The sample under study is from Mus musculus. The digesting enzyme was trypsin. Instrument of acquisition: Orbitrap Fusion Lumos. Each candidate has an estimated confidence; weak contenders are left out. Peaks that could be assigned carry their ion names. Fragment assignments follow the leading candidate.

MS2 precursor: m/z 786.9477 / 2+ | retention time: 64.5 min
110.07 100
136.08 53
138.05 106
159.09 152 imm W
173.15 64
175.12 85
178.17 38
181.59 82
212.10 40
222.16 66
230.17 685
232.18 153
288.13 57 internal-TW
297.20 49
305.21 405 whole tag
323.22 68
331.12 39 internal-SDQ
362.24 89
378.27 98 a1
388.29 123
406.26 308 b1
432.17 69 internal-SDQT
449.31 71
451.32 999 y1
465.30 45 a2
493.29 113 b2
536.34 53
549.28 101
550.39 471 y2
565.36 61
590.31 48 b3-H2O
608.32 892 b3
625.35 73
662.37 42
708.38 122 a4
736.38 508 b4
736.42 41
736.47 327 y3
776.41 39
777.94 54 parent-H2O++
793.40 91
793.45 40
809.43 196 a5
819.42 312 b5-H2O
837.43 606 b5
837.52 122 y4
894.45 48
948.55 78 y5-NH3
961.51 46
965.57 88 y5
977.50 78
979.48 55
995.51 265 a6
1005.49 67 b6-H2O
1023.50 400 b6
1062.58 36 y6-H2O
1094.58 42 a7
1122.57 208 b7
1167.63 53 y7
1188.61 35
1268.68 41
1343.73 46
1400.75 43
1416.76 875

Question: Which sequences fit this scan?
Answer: (tmtpro)-TSDQTWVK(tmtpro), very strong

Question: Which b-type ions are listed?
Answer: b1, b2, b3, b4, b5, b6 and b7.

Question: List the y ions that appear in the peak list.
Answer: y1, y2, y3, y4, y5 and y7.